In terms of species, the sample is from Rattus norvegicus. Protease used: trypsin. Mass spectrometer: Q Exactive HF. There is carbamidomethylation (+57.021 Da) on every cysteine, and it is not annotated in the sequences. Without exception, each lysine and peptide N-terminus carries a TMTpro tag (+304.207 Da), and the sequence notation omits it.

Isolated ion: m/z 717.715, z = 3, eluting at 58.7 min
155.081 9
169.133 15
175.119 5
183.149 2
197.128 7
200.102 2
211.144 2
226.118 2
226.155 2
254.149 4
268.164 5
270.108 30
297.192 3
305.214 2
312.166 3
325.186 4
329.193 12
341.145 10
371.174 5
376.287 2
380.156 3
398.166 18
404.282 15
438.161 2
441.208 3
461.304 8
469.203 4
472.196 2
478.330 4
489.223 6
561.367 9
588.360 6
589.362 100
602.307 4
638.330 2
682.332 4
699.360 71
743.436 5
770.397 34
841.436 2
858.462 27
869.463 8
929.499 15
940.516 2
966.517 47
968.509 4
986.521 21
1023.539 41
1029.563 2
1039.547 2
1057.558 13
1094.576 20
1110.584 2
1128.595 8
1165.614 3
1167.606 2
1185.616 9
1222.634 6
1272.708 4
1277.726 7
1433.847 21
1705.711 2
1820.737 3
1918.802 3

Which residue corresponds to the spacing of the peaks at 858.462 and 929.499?
Spacing 71.037 -> alanine (A), residue mass 71.037.

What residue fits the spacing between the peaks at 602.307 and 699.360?
The gap amounts to 97.053; the matching residue is proline (P) at residue mass 97.053.

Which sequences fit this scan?
VGQPGDAGAAGPVAPLCPGR, 0.99

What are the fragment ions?
internal-PG 155.081, internal-PV-CO 169.133, y(1)+ 175.119, internal-PL-CO 183.149, internal-PV 197.128, internal-AGA 200.102, internal-PL 211.144, internal-QP 226.118, internal-GPV 254.149, internal-PVA 268.164, internal-PGD 270.108, whole tag 305.214, y(3)-NH3+ 312.166, internal-AGPV 325.186, y(3)+ 329.193, internal-PGDA 341.145, internal-PLC 371.174, a(1)+ 376.287, internal-QPGD 398.166, b(1)+ 404.282, b(2)+ 461.304, internal-PGDAGA 469.203, y(4)-NH3+ 472.196, y(4)+ 489.223, a(3)+ 561.367, b(3)+ 589.362, y(5)+ 602.307, internal-PVAPLC 638.330, y(6)-NH3+ 682.332, y(6)+ 699.360, b(5)+ 743.436, y(7)+ 770.397, b(6)-NH3+ 841.436, b(6)+ 858.462, y(8)+ 869.463, b(7)+ 929.499, y(9)+ 966.517, b(8)-H2O+ 968.509, b(8)+ 986.521, y(10)+ 1023.539, a(9)+ 1029.563, b(9)-H2O+ 1039.547, b(9)+ 1057.558, y(11)+ 1094.576, b(10)-H2O+ 1110.584, b(10)+ 1128.595, y(12)+ 1165.614, b(11)-H2O+ 1167.606, b(11)+ 1185.616, y(13)+ 1222.634

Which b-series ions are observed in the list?
b1, b2, b3, b5, b6, b7, b8, b9, b10 and b11.

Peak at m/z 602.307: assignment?
Ion y(5)+ is the peak at m/z 602.307: the last 5 residues (LCPGR), charge 1+.

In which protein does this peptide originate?
Alpha-2-HS-glycoprotein (Ahsg, P24090), residues 327 to 346.

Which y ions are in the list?
y1, y3, y4, y5, y6, y7, y8, y9, y10, y11, y12 and y13.